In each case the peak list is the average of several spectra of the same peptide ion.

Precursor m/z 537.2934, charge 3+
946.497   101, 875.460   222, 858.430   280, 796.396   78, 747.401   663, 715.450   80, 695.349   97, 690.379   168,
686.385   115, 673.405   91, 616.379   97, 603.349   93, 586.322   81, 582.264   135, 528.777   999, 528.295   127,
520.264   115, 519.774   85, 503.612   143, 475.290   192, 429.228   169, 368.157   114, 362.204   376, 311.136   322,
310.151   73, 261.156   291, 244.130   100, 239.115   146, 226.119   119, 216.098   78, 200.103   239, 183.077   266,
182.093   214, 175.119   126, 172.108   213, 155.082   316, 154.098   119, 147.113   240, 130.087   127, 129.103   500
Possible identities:
* THDNK(cm)LQVEAIKR: 90%
Modifications: carboxymethylation on K5; Calculated monoisotopic mass: 1608.8584 Da; Share of listed intensity explained: 9%; Bond coverage: 5 of 12; From protein: Aspartate carbamoyltransferase regulatory chain (pyrI, P0A7F3); Taxon: Escherichia coli; Stretches of unproven order: D3-Q7, E9-K12
Annotated peaks: y1+ at 175.119; y5+ at 616.379; y6+ at 715.450; y11++ at 686.385; y12+++ at 503.612; b2+ at 239.115

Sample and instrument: The sample comes from Escherichia coli. The spectra were recorded with HCD fragmentation.